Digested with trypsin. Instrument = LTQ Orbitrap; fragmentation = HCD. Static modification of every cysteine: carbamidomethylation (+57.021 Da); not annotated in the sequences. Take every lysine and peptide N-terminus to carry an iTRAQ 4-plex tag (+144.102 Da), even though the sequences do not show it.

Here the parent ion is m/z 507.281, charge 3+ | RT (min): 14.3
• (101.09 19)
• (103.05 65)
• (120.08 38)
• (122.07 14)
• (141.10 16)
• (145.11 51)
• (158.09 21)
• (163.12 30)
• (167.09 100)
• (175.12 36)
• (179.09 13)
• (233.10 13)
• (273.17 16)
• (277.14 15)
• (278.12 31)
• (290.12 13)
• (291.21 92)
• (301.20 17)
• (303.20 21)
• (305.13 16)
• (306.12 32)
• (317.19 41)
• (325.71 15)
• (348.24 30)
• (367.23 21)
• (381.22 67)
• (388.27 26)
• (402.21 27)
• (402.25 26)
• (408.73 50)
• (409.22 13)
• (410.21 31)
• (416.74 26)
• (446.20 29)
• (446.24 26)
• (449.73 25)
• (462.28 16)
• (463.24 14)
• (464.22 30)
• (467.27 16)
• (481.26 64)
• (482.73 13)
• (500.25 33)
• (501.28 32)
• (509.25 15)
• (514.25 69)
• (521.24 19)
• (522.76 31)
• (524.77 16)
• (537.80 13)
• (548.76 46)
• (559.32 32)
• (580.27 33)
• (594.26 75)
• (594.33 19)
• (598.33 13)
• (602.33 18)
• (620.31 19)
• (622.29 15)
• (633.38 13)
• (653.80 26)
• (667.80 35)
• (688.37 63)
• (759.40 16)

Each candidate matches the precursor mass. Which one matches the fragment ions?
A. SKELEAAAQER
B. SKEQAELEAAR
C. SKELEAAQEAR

Pick B, SKEQAELEAAR.

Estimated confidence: 0.99
Explained peaks:
* 381.22 = b(4)++
* 481.26 = b(6)++
* 688.37 = y(6)
* 145.11 = whole tag
* 317.19 = y(3)
* 175.12 = y(1)
* 559.32 = y(5)
* 501.28 = precursor-H2O+++
* 446.24 = y(4)
* 416.74 = b(5)++
* 158.09 = y(1)-NH3
* 602.33 = b(8)++
* 759.40 = y(7)
* 633.38 = b(3)
* 537.80 = b(7)++